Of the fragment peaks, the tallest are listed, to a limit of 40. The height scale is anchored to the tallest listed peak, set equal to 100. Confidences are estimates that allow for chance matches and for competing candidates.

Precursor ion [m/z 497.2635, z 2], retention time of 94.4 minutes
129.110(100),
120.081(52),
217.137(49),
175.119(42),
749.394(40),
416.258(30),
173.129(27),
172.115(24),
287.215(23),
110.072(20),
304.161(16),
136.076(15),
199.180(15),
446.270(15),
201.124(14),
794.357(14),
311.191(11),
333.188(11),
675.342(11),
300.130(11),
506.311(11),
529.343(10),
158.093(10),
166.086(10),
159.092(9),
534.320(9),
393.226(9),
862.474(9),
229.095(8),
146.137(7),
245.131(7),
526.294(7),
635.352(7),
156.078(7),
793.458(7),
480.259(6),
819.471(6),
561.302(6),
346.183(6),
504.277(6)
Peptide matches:
1) MLNELFAR, probability 99%
Mods: none
Formula: C44H72N12O12S
Calculated mass: 992.5113 Da
Precursor error: +1.1 ppm
Backbone bonds with an ion: 6 of 7
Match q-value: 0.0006
Protein: Adenylate cyclase type 8 (ADCY8, P40145)
Species: Homo sapiens
Observed mass: 992.512 Da
Order not shown by the fragments: F6-A7
Peak assignments:
175.12 y(1) +R
393.23 y(3) +FA
506.31 y(4) +L
635.35 y(5) +E
749.39 y(6) +N
862.47 y(7) +L
245.13 b(2) +ML
158.09 y(1)-NH3
217.14 a(2)
120.08 F immonium

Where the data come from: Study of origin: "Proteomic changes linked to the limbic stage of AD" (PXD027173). Sample species: Homo sapiens. Sample conditions: material: brain tissue, entorhinal cortex; clinical group: Alzheimer's disease (Braak stage III-IV); extract: NAS-d3 chemical acetylation, unenriched peptides (global proteome and acetylome). Protein digestion was performed with trypsin. Acquisition: HCD on Q Exactive HF.